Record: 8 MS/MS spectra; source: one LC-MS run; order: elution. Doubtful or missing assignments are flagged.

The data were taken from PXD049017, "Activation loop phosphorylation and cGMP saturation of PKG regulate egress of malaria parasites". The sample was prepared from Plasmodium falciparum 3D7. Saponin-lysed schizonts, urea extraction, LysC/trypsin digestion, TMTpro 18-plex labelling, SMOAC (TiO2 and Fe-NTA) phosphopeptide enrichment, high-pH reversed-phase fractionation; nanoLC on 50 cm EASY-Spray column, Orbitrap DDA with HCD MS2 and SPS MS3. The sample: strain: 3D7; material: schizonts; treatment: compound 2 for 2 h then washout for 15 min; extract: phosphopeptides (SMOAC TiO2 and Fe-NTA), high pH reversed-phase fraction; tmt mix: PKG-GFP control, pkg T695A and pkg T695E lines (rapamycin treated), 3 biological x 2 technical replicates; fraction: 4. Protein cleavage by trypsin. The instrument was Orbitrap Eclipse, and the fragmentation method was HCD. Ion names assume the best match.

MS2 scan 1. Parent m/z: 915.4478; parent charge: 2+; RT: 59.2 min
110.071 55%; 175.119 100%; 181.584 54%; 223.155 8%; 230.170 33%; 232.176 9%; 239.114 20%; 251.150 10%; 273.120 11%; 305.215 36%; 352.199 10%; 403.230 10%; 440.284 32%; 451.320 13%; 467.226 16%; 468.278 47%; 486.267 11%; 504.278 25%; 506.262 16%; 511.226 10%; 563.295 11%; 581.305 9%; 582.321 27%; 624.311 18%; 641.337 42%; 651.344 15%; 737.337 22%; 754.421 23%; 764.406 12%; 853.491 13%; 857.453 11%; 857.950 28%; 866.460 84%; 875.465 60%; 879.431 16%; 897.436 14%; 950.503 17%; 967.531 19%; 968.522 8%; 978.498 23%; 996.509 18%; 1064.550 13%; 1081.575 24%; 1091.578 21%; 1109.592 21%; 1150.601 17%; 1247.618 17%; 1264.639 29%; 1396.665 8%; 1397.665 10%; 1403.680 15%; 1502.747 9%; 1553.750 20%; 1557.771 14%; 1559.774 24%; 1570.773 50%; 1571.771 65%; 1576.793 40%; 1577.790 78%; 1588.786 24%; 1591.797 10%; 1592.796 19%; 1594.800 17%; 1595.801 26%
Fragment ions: 175.119 [y1], 403.230 [y3], 504.278 [y4], 641.337 [y5], 754.421 [y6], 853.491 [y7], 967.531 [y8], 1081.575 [y9], 468.278 [b1], 582.321 [b2], 273.120 [y2-NH3], 486.267 [y4-H2O], 624.311 [y5-NH3], 950.503 [y8-NH3], 1064.550 [y9-NH3], 1150.601 [y10-H3PO4], 1264.639 [y11-H3PO4], 651.344 [b3-H3PO4], 879.431 [b5-H3PO4], 978.498 [b6-H3PO4], 1091.578 [b7-H3PO4], 440.284 [a1], 866.460 [parent-H3PO4++], 223.155 [internal IH-CO], 239.114 [internal HT], 251.150 [internal IH], 352.199 [internal IHT], 467.226 [internal HTID], 110.071 [H immonium], 305.215 [whole tag]
ID: [+304.2071]-YNS[+79.9663]NNVIHTIDR [99%]
Share of listed intensity explained: 50%
Cleavages seen: 10 of 11
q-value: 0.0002
Residues the ladder does not order: I10-D11

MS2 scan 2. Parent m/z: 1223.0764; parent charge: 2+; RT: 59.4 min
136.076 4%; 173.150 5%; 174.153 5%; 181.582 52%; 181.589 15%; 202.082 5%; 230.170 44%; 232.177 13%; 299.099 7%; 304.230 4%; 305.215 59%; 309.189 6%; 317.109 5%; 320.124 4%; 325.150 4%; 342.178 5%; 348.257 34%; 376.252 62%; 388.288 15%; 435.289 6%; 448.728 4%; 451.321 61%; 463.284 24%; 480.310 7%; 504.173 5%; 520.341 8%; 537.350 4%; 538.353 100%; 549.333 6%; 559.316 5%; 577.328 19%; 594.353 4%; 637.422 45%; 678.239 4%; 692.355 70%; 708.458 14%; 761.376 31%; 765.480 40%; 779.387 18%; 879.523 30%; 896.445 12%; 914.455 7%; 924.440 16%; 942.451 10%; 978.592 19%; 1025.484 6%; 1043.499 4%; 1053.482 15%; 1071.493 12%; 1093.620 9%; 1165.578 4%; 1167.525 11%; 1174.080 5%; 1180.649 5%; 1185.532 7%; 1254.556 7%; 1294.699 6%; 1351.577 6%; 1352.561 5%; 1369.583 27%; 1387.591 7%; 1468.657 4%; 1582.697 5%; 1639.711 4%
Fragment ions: 451.321 [y1], 538.353 [y2], 637.422 [y3], 708.458 [y4], 765.480 [y5], 879.523 [y6], 978.592 [y7], 1093.620 [y8], 376.252 [b1], 463.284 [b2], 577.328 [b3], 692.355 [b4], 779.387 [b5], 942.451 [b6], 1071.493 [b7], 1185.532 [b8], 520.341 [y2-H2O], 559.316 [b3-H2O], 761.376 [b5-H2O], 924.440 [b6-H2O], 1053.482 [b7-H2O], 1167.525 [b8-H2O], 1254.556 [b9-H3PO4], 1369.583 [b10-H3PO4], 1468.657 [b11-H3PO4], 1582.697 [b12-H3PO4], 1639.711 [b13-H3PO4], 348.257 [a1], 435.289 [a2], 549.333 [a3], 914.455 [a6], 1043.499 [a7], 1174.080 [parent-H3PO4++], 202.082 [internal SN], 299.099 [internal SND-H2O], 317.109 [internal SND], 342.178 [internal VNGA], 136.076 [Y immonium], 305.215 [whole tag]
ID: [+304.2071]-ASNDSYENS[+79.9663]DVNGAVSK[+304.2071] [95%]; [+304.2071]-ASNDS[+79.9663]YENSDVNGAVSK[+304.2071] [5%]
These differ only in where the modification sits.
Share of listed intensity explained: 77%
Cleavages seen: 16 of 16
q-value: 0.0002
Residues the ladder does not order: none

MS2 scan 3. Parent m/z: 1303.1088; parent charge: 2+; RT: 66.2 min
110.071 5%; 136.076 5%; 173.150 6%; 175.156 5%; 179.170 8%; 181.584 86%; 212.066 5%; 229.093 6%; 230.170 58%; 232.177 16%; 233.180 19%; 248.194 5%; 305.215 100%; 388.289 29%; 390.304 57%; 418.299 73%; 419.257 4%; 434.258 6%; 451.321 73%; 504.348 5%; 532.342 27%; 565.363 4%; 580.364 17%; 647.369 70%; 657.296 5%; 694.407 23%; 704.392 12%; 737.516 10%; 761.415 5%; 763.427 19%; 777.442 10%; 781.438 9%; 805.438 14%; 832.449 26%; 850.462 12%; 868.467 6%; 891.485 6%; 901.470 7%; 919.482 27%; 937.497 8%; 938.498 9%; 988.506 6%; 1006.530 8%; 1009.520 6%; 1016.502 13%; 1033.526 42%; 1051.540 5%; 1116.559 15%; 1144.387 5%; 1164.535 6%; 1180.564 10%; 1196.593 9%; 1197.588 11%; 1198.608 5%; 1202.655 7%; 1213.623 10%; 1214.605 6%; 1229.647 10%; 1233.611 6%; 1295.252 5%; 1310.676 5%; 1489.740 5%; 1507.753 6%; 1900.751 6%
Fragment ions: 451.321 [y1], 580.364 [y2], 694.407 [y3], 781.438 [y4], 868.467 [y5], 418.299 [b1], 532.342 [b2], 647.369 [b3], 704.392 [b4], 805.438 [b5], 919.482 [b6], 1033.526 [b7], 1180.564 [b8], 763.427 [y4-H2O], 850.462 [y5-H2O], 937.497 [y6-H3PO4], 1051.540 [y7-H3PO4], 1214.605 [y8-H3PO4], 901.470 [b6-H2O], 1016.502 [b7-NH3], 1116.559 [b8-CH4SO], 1229.647 [b9-CH4SO], 390.304 [a1], 504.348 [a2], 777.442 [a5], 891.485 [a6], 229.093 [internal NN], 136.076 [Y immonium], 305.215 [whole tag], 938.498 [y6-H3PO4 isotope]
ID: [+304.2071]-INDGTNNM[+15.9949]IYNS[+79.9663]SSNEK[+304.2071] [60%]; [+304.2071]-INDGTNNM[+15.9949]IYNSS[+79.9663]SNEK[+304.2071] [20%]; [+304.2071]-INDGTNNM[+15.9949]IYNSSS[+79.9663]NEK[+304.2071] [15%]
These differ only in where the modification sits.

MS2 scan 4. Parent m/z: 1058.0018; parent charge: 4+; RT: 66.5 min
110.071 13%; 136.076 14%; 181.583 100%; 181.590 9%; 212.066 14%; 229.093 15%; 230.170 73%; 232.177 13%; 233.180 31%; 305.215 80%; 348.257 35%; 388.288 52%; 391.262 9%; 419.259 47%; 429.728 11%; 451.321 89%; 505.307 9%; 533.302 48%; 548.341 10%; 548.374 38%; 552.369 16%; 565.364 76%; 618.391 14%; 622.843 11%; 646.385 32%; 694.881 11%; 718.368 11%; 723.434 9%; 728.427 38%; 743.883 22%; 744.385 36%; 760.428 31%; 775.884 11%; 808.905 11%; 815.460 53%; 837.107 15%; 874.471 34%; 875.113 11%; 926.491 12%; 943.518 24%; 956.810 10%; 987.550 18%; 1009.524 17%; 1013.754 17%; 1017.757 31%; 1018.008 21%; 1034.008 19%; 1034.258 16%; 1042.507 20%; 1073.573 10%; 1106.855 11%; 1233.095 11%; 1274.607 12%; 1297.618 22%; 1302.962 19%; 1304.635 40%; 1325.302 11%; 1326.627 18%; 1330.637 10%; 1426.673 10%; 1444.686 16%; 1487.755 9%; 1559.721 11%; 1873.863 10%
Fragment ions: 451.321 [y1], 565.364 [y2], 728.427 [y3], 815.460 [y4], 943.518 [y5], 1444.686 [y9], 1559.721 [y10], 419.259 [b1], 718.368 [b9++], 775.884 [b10++], 548.341 [y2-NH3], 926.491 [y5-NH3], 1426.673 [y9-H2O], 1326.627 [b16-H2O++], 391.262 [a1], 136.076 [Y immonium], 305.215 [whole tag]
ID: [+304.2071]-NTM[+15.9949]NQRLEQDELK[+304.2071]YS[+79.9663]DDENEEQSYNK[+304.2071] [60%]; [+304.2071]-NTM[+15.9949]NQRLEQDELK[+304.2071]Y[+79.9663]SDDENEEQSYNK[+304.2071] [15%]; [+304.2071]-NTM[+15.9949]NQRLEQDEIK[+304.2071]Y[+79.9663]SDDENEEQSYNK[+304.2071] [10%]

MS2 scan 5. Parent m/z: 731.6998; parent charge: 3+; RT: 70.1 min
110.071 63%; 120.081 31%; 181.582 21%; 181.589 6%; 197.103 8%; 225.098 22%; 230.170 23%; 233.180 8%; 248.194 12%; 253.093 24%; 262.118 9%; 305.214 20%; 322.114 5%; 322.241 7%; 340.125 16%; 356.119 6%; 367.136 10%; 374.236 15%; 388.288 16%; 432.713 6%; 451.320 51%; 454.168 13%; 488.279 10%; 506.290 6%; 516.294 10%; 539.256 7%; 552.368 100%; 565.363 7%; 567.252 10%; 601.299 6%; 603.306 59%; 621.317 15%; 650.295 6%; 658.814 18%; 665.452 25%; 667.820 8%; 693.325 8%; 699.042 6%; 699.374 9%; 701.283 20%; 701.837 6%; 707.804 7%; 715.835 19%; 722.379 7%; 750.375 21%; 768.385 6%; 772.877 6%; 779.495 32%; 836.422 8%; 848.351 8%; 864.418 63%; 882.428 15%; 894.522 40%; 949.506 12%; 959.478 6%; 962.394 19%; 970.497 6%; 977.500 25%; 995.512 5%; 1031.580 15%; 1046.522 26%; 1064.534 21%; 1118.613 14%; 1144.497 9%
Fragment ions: 451.320 [y1], 552.368 [y2], 665.452 [y3], 779.495 [y4], 894.522 [y5], 1031.580 [y6], 516.294 [y6++], 1118.613 [y7], 701.283 [b3], 848.351 [b4], 962.394 [b5], 650.295 [b8++], 707.804 [b9++], 488.279 [b2-H3PO4], 603.306 [b3-H3PO4], 750.375 [b4-H3PO4], 864.418 [b5-H3PO4], 977.500 [b6-H3PO4], 1064.534 [b7-H3PO4], 1144.497 [b7-H2O], 601.299 [b8-H3PO4++], 658.814 [b9-H3PO4++], 715.835 [b10-H3PO4++], 699.042 [parent-H3PO4+++], 197.103 [internal SH-CO], 225.098 [internal SH], 253.093 [internal HD], 262.118 [internal FN], 322.114 [internal SHD-H2O], 340.125 [internal SHD], 367.136 [internal HDN], 454.168 [internal SHDN], 110.071 [H immonium], 120.081 [F immonium], 305.214 [whole tag], 699.374 [parent-H3PO4+++ isotope]
ID: [+304.2071]-S[+79.9663]NDFNISHDNITK[+304.2071] [99%]
Share of listed intensity explained: 75%
Cleavages seen: 10 of 12
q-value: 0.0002
Residues the ladder does not order: S1-D3

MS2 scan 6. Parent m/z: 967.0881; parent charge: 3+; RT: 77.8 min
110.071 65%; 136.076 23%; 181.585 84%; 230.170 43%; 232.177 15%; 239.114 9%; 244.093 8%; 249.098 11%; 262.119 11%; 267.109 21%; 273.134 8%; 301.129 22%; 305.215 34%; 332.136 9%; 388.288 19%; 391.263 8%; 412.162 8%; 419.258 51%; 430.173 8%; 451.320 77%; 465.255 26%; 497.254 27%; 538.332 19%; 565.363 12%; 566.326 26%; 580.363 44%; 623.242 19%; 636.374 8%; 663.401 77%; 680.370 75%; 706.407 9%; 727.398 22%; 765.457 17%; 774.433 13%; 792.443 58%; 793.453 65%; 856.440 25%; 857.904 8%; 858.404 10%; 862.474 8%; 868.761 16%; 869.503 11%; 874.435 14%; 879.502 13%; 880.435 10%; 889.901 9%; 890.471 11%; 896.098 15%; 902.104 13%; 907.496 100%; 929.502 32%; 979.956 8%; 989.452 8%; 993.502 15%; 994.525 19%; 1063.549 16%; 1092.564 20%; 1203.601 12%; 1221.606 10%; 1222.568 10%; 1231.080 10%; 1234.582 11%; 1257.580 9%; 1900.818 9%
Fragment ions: 451.320 [y1], 580.363 [y2], 727.398 [y3], 856.440 [y4], 993.502 [y5], 497.254 [y5++], 419.258 [b1], 566.326 [b2], 680.370 [b3], 793.453 [b4], 907.496 [b5], 994.525 [b6], 663.401 [y3-CH4SO], 792.443 [y4-CH4SO], 929.502 [y5-CH4SO], 465.255 [y5-CH4SO++], 890.471 [b5-NH3], 1063.549 [b7-H3PO4], 391.263 [a1], 538.332 [a2], 765.457 [a4], 879.502 [a5], 239.114 [internal HE-CO], 244.093 [internal NE], 249.098 [internal HE-H2O], 262.119 [internal FN], 267.109 [internal HE], 110.071 [H immonium], 136.076 [Y immonium], 305.215 [whole tag]
ID: [+304.2071]-NFNLNSS[+79.9663]TGTNEY[+79.9663]HEM[+15.9949]EK[+304.2071] [40%]; [+304.2071]-NFNLNSS[+79.9663]TGT[+79.9663]NEYHEM[+15.9949]EK[+304.2071] [30%]; [+304.2071]-NFNLNSS[+79.9663]T[+79.9663]GTNEYHEM[+15.9949]EK[+304.2071] [15%]
These differ only in where the modification sits.

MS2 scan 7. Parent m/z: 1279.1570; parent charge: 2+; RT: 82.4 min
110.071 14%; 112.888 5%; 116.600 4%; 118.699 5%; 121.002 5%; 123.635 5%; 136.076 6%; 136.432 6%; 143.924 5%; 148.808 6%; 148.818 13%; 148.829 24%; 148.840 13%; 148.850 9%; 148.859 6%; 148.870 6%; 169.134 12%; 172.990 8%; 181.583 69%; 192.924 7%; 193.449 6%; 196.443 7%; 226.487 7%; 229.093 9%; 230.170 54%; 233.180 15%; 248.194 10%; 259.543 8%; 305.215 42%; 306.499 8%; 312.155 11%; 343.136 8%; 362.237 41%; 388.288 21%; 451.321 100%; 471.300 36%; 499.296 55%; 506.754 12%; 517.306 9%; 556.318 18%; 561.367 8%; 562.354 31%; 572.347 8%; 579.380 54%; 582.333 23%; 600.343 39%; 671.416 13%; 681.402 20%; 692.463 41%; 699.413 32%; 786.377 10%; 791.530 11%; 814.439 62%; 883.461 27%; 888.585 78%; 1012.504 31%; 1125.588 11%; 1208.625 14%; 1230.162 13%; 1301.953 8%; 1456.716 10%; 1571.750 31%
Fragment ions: 451.321 [y1], 579.380 [y2], 692.463 [y3], 791.530 [y4], 888.585 [y5], 362.237 [b1], 499.296 [b2], 600.343 [b3], 699.413 [b4], 814.439 [b5], 561.367 [y2-H2O], 562.354 [y2-NH3], 582.333 [b3-H2O], 681.402 [b4-H2O], 883.461 [b6-H3PO4], 1012.504 [b7-H3PO4], 1125.588 [b8-H3PO4], 1456.716 [b11-H3PO4], 1571.750 [b12-H3PO4], 786.377 [b12-H3PO4++], 471.300 [a2], 572.347 [a3], 671.416 [a4], 1230.162 [parent-H3PO4++], 312.155 [internal DPV], 110.071 [H immonium], 305.215 [whole tag]
ID: [+304.2071]-GHTVDS[+79.9663]ELTTEDPVIQK[+304.2071] [90%]
Share of listed intensity explained: 67%
Cleavages seen: 10 of 16
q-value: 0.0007
Residues the ladder does not order: S6-D12

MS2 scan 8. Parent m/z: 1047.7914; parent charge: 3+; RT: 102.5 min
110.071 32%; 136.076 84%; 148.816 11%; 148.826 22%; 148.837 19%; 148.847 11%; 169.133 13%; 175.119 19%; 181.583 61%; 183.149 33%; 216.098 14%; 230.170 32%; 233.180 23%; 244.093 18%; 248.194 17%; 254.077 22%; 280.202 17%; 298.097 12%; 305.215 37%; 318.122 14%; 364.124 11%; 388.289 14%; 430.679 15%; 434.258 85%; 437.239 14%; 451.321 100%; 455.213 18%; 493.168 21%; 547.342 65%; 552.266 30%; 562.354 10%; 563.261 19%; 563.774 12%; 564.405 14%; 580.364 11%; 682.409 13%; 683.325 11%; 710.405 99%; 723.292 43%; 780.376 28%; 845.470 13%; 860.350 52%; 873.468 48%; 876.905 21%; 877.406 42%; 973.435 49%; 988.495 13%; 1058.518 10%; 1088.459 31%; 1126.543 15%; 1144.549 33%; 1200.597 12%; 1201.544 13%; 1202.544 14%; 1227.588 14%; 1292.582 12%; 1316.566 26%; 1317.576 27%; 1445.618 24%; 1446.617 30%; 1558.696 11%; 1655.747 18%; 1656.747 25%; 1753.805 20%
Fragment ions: 175.119 [y1], 563.261 [y4], 723.292 [y5], 860.350 [y6], 430.679 [y6++], 973.435 [y7], 1088.459 [y8], 1201.544 [y9], 1316.566 [y10], 1445.618 [y11], 1558.696 [y12], 1655.747 [y13], 876.905 [y14++], 434.258 [b1], 547.342 [b2], 710.405 [b3], 873.468 [b4], 988.495 [b5], 318.122 [y2-NH3], 1144.549 [b7-H3PO4], 682.409 [a3], 845.470 [a4], 298.097 [internal HC[+57.0215]], 437.239 [internal PPIE], 455.213 [internal PIED], 552.266 [internal PPIED], 683.325 [internal PIEDID], 110.071 [H immonium], 136.076 [Y immonium], 305.215 [whole tag], 877.406 [y14++ isotope], 1202.544 [y9 isotope], 1317.576 [y10 isotope], 1446.617 [y11 isotope], 1656.747 [y13 isotope]
ID: [+304.2071]-EIYYDS[+79.9663]SM[+15.9949]PPIEDIDIHC[+57.0215]EVC[+57.0215]R [50%]; [+304.2071]-EIYYDSS[+79.9663]M[+15.9949]PPIEDIDIHC[+57.0215]EVC[+57.0215]R [45%]
These differ only in where the modification sits.